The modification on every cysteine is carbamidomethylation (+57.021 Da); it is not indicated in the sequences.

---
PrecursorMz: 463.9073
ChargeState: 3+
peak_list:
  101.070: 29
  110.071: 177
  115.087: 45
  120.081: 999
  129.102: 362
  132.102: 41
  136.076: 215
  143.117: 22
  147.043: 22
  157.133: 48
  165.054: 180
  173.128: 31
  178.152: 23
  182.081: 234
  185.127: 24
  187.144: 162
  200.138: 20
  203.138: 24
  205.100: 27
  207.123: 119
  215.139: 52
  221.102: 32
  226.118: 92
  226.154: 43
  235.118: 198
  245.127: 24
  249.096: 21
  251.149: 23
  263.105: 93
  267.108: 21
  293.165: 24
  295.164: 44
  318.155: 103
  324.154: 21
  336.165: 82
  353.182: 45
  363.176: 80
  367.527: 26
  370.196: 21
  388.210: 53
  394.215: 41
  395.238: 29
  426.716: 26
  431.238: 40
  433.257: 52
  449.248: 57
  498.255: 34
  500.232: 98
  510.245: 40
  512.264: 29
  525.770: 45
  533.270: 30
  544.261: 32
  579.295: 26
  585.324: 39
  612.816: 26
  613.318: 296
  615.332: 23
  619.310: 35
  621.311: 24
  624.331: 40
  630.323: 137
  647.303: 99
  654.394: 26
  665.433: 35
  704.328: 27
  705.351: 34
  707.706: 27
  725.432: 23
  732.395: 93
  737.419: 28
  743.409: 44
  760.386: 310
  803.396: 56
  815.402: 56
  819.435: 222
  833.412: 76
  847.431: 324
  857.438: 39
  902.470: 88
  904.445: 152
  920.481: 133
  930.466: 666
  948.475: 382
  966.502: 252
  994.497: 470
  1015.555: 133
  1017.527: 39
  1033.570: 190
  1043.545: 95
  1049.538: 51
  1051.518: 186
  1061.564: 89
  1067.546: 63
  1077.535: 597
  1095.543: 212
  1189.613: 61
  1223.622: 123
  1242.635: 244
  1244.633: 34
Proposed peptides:
1. FPQHHLPHTIY (high)
PTMs: none | Formula: C67H92N18O15 | Theoretical neutral mass: 1388.6990 Da | Cleavages seen: 10 of 10 | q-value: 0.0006 | Source protein: Fibronectin type III domain-containing protein 3B (FNDC3B, Q53EP0) | Residues: 156-166 | Precursor neutral mass: 1388.700 Da
Peaks accounted for:
| m/z | ion |
|---|---|
| 101.070 | imm Q |
| 110.071 | imm H |
| 120.081 | imm F |
| 136.076 | imm Y |
| 182.081 | y1 |
| 245.127 | b2 |
| 295.164 | y2 |
| 318.155 | int(PHT-H2O) |
| 324.154 | b5^2+ |
| 336.165 | int(PHT) |
| 363.176 | int(PQH) |
| 388.210 | int(HHL) |
| 449.248 | int(LPHT) |
| 500.232 | int(PQHH) |
| 510.245 | b4 |
| 533.270 | y4 |
| 612.816 | y10-H2O^2+ |
| 613.318 | int(PQHHL) |
| 619.310 | a5 |
| 630.323 | y5 |
| 647.303 | b5 |
| 732.395 | a6 |
| 743.409 | y6 |
| 760.386 | b6 |
| 857.438 | b7 |
| 966.502 | a8 |
| 994.497 | b8 |
| 1017.527 | y8 |
| 1067.546 | a9 |
| 1077.535 | b9-H2O |
| 1095.543 | b9 |
| 1242.635 | y10 |

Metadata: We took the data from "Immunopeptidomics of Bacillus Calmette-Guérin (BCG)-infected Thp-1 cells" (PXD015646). Experimental condition: organism: Homo sapiens infected with Mycobacterium bovis BCG; strain: THP-1; material: macrophage-like cells (PMA-differentiated); treatment: infection with BCG-GFP; extract: HLA class I-bound peptides (W6/32 immunoprecipitation); fraction: pooled even HPLC fractions. Data were acquired on peptides that had not been treated with a protease. Analysis was carried out on Orbitrap Fusion Lumos.